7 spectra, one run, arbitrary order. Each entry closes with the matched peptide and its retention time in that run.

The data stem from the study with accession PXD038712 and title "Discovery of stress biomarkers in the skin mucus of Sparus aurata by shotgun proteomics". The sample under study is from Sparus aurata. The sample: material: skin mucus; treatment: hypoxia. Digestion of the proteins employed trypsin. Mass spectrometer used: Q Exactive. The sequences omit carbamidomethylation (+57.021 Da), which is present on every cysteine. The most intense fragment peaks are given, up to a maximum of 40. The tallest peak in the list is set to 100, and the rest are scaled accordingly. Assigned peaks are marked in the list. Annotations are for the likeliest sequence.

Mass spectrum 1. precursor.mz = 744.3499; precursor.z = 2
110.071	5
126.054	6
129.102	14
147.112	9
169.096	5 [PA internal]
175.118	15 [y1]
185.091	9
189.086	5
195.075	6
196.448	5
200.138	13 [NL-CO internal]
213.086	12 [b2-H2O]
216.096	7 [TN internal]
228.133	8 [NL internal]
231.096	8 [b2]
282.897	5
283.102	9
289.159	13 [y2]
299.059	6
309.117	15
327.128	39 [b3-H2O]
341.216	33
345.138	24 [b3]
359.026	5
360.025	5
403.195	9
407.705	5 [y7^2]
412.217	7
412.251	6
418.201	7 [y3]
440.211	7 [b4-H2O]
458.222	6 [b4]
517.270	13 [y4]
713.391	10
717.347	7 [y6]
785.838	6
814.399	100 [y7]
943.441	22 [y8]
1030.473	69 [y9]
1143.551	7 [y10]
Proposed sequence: ETNLSEPAEVENR, high
Retention time: 38.4 min

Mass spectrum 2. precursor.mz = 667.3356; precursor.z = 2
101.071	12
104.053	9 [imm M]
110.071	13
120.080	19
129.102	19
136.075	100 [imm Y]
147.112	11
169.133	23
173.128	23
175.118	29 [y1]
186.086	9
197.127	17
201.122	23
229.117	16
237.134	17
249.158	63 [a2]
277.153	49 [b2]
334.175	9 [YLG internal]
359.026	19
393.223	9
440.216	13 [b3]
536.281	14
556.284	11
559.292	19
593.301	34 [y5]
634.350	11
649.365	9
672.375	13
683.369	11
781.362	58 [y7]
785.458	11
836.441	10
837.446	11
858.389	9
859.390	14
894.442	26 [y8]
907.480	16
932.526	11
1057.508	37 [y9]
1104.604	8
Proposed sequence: IYYLGMPYASR, high
Retention time: 103.3 min

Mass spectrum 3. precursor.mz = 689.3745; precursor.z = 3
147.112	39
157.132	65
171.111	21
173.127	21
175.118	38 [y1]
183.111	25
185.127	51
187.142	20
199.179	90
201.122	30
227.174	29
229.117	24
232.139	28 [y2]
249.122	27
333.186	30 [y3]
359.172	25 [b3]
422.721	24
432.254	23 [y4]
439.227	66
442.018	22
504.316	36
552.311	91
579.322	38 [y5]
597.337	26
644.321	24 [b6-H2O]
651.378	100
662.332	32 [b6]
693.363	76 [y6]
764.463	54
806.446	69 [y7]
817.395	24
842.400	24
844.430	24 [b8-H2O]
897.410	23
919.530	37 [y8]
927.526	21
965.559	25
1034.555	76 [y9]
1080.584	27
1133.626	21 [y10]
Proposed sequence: QMVFGVVTAVDLLNFVTGR, high
Retention time: 157.2 min

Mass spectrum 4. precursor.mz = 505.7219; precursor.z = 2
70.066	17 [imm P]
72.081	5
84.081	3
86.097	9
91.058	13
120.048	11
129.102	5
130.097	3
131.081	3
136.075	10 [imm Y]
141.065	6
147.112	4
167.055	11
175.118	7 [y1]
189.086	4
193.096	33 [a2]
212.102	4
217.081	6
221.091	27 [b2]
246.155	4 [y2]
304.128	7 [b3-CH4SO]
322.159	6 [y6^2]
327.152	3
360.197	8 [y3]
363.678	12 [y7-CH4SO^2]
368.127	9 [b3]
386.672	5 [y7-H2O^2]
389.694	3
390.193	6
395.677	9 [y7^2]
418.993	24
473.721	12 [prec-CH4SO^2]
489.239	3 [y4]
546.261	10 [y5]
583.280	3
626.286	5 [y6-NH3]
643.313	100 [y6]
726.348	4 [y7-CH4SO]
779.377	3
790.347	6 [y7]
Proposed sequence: GYM[Oxidation]PGENAR, high
Retention time: 21.2 min

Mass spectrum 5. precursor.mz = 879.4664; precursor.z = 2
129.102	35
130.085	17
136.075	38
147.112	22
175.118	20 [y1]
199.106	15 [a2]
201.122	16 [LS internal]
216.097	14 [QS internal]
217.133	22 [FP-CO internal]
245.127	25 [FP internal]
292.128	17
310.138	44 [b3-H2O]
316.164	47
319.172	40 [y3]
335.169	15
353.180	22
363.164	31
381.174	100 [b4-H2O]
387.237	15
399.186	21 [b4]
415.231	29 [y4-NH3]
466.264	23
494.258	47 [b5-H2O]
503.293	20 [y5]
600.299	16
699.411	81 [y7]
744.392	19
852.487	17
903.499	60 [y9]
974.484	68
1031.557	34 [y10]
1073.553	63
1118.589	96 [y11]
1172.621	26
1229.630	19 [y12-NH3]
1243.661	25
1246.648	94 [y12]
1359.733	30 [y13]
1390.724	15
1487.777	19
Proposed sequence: EPTAIQSQGFPVALSGR, high
Retention time: 97.9 min

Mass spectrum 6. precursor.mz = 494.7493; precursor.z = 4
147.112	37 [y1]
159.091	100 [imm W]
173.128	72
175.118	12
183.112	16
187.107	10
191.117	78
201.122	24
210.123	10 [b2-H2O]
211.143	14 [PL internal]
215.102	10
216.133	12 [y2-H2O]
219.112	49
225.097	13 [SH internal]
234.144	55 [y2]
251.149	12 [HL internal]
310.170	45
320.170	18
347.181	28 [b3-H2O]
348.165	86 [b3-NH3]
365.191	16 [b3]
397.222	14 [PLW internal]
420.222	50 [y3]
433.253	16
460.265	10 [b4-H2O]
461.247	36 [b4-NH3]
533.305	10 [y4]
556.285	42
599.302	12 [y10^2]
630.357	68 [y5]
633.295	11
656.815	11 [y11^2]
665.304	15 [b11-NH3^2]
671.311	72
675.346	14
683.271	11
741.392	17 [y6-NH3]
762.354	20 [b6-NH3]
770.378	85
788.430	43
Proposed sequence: QVHLWDTNSHQPLWSK, high
Retention time: 119.2 min

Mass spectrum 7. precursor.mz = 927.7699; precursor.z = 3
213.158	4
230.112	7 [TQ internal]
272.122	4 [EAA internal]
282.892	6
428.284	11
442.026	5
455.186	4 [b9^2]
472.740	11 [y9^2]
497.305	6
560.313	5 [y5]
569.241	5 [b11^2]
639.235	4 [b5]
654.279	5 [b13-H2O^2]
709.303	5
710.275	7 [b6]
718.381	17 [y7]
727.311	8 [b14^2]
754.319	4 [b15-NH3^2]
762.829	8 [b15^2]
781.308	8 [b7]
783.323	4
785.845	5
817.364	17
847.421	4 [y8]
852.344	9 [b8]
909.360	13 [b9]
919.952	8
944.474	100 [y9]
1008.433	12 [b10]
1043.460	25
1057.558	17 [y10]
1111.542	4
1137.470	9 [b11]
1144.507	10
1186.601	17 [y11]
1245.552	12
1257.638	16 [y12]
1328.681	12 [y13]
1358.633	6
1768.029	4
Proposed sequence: ENHEEAAAGVESTQAAELPEGTGSLQR, high
Retention time: 68.9 min